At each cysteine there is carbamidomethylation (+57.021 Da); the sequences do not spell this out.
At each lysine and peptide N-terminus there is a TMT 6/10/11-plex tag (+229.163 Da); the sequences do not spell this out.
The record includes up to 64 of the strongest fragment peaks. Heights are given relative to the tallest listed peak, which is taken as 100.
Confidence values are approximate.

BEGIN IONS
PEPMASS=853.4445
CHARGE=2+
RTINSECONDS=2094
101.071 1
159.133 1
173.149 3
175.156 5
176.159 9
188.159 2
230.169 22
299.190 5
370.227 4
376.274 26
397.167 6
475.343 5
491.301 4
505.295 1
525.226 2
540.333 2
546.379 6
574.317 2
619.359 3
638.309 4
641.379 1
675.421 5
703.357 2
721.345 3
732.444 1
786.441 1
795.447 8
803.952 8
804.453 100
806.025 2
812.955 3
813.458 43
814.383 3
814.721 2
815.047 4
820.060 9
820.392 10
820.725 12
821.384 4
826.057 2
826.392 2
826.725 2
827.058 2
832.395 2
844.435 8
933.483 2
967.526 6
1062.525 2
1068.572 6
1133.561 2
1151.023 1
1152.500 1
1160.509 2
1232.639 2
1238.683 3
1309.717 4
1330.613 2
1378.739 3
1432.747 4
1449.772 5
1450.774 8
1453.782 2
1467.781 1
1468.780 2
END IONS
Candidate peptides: {"S[+79.9663]AGLTYEEAVK": "confident"}
Modifications: phosphorylation on S1; Explained intensity: 31%; Bonds covered: 9 of 10; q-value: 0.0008; From protein: Aspartate-semialdehyde dehydrogenase (asd, Q97N16); Position in protein: 40-50; Species: Clostridium acetobutylicum
Matched peaks: whole tag (230.169) | b2-H3PO4 (370.227) | y1 (376.274) | b1 (397.167) | y2 (475.343) | b3 (525.226) | b4-H3PO4 (540.333) | y3 (546.379) | b4 (638.309) | b5-H3PO4 (641.379) | y4 (675.421) | b5-H2O (721.345) | prec-H2O++ (844.435) | b7-H3PO4 (933.483) | y6 (967.526) | b8-H3PO4 (1062.525) | y7 (1068.572) | b9-H3PO4 (1133.561) | b8 (1160.509) | b10-H3PO4 (1232.639) | y9 (1238.683) | y10 (1309.717) | b10 (1330.613)

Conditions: Origin (species): Clostridium acetobutylicum. Digested with trypsin. Measured on Q Exactive (HCD).